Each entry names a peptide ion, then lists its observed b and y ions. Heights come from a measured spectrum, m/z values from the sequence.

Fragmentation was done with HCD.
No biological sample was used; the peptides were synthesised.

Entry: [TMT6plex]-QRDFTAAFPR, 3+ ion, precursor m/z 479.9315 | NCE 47
120.081 100 imm(F)
175.119 32 y1
210.124 2 y3++
257.669 6 b2++
272.172 22 y2
315.182 23 b3++
358.229 16 b1
388.716 3 b4++
419.240 6 y3
439.240 12 b5++
474.759 14 b6++
490.277 15 y4
510.277 6 b7++
514.330 2 b2
561.314 14 y5
662.362 7 y6
809.430 3 y7
877.473 2 b5
924.457 2 y8
948.510 2 b6
1019.547 1 b7

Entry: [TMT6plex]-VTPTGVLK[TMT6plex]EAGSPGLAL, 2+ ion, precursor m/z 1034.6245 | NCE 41
132.102 2 y1
203.139 5 y2
329.239 100 b1
430.286 64 b2
470.297 13 y5
586.348 2 y10++
627.913 13 b8++
628.387 10 b4
685.408 19 b5
692.424 20 y12++
727.953 10 b10++
756.464 33 b11++
784.477 24 b6
799.980 14 b12++
877.017 13 b14++
897.561 12 b7
933.559 2 b15++
1171.688 4 y10
1254.819 3 b8
1284.772 2 y11
1383.841 3 y12
1511.920 1 b11

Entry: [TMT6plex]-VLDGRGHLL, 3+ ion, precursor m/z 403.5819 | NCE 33
132.102 5 y1
245.186 5 y2
326.698 5 y6++
329.239 13 b1
385.740 6 b5++
414.250 12 b6++
442.323 5 b2
482.780 100 b7++
539.322 8 b8++
557.350 20 b3
614.371 1 b4
652.389 1 y6
767.416 3 y7
827.494 2 b6
880.500 1 y8

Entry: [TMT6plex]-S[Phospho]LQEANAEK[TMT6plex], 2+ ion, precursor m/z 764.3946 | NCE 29
376.276 100 y1
397.169 66 b1
505.318 35 y2
510.253 9 b2
576.355 39 y3
638.311 35 b3
690.398 50 y4
761.435 93 y5
767.354 49 b4
838.391 21 b5
890.478 49 y6
952.434 10 b6
1018.537 32 y7
1023.471 9 b7
1131.621 46 y8
1152.514 17 b8

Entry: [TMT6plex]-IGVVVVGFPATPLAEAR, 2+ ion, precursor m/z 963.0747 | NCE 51
175.119 37 y1
246.156 31 y2
343.254 48 b1
400.276 100 b2
446.236 4 y4
499.344 74 b3
559.320 2 y5
598.413 43 b4
656.373 7 y6
697.481 21 b5
796.549 5 b6
853.571 8 b7
925.510 2 y9

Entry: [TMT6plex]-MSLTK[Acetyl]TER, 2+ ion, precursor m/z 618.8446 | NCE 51
175.119 100 y1
304.162 9 y2
361.211 38 b1
405.209 7 y3
448.243 64 b2
561.327 28 b3
575.315 5 y4
662.374 13 b4
676.362 5 y5
789.446 2 y6
832.480 4 b5
876.479 4 y7

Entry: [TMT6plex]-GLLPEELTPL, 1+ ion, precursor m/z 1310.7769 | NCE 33
229.155 5 y2
287.192 7 b1
400.276 51 b2
513.360 100 b3
610.413 2 b4
739.455 18 b5
798.424 3 y7
868.498 50 b6
981.582 40 b7
1082.630 43 b8

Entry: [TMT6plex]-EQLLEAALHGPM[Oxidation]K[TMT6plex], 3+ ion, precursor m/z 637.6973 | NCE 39
310.686 11 y3++
339.196 13 y4++
359.213 15 b1
376.276 52 y1
407.726 50 y5++
464.268 4 y6++
487.271 37 b2
523.311 9 y2
600.355 74 b3
617.853 13 b9++
620.364 26 y3
646.364 19 b10++
677.385 59 y4
694.890 4 b11++
713.440 46 b4
814.444 15 y5
842.482 69 b5
913.519 70 b6
984.556 100 b7
1097.640 41 b8

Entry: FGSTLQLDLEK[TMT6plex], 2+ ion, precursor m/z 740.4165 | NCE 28
376.276 65 y1
393.177 4 b4
487.790 5 y6++
506.261 6 b5
634.320 14 b6
733.429 100 y4
747.404 6 b7
846.513 76 y5
974.572 40 y6

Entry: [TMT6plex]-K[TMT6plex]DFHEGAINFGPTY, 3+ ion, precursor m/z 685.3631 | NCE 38
182.081 12 y1
283.129 19 y2
294.218 1 b1++
351.731 23 b2++
380.182 23 y3
425.265 7 b3++
437.203 5 y4
493.795 34 b4++
558.316 36 b5++
586.827 65 b6++
587.428 3 b1
622.345 100 b7++
678.887 29 b8++
702.455 16 b2
735.909 57 b9++
809.443 7 b10++
837.954 10 b11++
849.523 3 b3
986.582 3 b4
1243.684 1 b7

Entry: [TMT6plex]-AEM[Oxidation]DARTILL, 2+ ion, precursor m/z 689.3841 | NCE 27
245.186 5 y2
301.207 5 b1
430.250 7 b2
460.229 7 b6++
510.753 2 b7++
567.295 12 b8++
623.837 25 b9++
686.456 100 y6
692.312 69 b4
801.483 1 y7
948.518 2 y8
1077.561 2 y9

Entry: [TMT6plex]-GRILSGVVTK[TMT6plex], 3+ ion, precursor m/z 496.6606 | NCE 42
222.150 26 b2++
278.692 3 b3++
287.192 3 b1
335.234 3 b4++
376.276 46 y1
378.750 4 b5++
407.261 28 b6++
443.293 28 b2
456.795 26 b7++
477.323 100 y2
506.329 12 b8++
556.377 2 b3
556.853 5 b9++
576.392 52 y3
601.395 1 y9++
669.461 1 b4
675.460 6 y4
732.482 11 y5
756.493 3 b5
813.514 16 b6
819.514 11 y6
912.583 15 b7
932.598 3 y7
1011.651 4 b8
1045.682 1 y8
1112.699 2 b9

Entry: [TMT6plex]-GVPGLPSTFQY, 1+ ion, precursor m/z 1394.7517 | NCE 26
287.192 2 b1
386.260 27 b2
483.313 1 b3
540.334 7 b4
653.418 77 b5
742.341 31 y6
750.471 2 b6
837.503 7 b7
855.425 3 y7
938.551 13 b8
1009.499 100 y9
1085.619 16 b9
1108.567 6 y10
1213.678 23 b10

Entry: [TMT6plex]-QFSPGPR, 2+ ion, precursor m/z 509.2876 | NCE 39
175.119 100 y1
272.172 7 y2
329.193 3 y3
358.229 49 b1
426.246 29 y4
505.297 39 b2
513.278 13 y5
592.329 70 b3
660.346 23 y6
689.382 2 b4
746.403 39 b5